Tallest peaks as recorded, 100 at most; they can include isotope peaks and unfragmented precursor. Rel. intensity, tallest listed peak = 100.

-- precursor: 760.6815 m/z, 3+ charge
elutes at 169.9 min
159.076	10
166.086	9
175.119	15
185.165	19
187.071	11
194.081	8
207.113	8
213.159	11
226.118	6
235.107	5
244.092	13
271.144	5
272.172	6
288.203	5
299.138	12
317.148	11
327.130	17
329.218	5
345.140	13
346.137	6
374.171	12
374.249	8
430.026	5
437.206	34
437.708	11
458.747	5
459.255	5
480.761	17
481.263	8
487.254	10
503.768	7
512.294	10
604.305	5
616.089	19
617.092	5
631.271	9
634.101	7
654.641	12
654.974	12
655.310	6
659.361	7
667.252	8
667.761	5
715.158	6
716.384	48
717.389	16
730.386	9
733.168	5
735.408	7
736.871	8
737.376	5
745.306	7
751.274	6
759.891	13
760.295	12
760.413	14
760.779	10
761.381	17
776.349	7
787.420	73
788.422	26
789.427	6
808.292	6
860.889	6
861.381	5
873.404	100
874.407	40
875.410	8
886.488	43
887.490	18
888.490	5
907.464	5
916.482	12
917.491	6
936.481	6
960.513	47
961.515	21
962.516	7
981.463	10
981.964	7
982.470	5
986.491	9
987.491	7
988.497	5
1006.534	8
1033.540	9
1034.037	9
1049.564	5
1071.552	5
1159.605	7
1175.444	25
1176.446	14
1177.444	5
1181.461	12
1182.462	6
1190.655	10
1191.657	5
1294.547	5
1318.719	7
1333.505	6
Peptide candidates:
#1 FSEES[+27.9949]EAPFELIPGDDDARK: 35%
Peak identities:
* 873.404 = y8
* 874.407 = y8+i
* 437.206 = y8^2
* 1181.461 = b10
* 374.171 = internal PFE
* 437.708 = y8^2+i
* 487.254 = internal PFEL
* 986.491 = y9
* 875.410 = y8+2i
* 736.871 = y13^2
* 374.249 = y3
* 207.113 = a2
* 776.349 = y7
* 987.491 = y9+i
* 808.292 = b7
* 1182.462 = b10+i
* 346.137 = b3-H2O
* 737.376 = y13^2+i
* 1294.547 = b11
* 235.107 = b2
* 604.305 = y5
* 988.497 = y9+2i

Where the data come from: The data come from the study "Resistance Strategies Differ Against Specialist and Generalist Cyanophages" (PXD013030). Proteins were cut into peptides with trypsin. How were the spectra acquired? On Q Exactive, using HCD.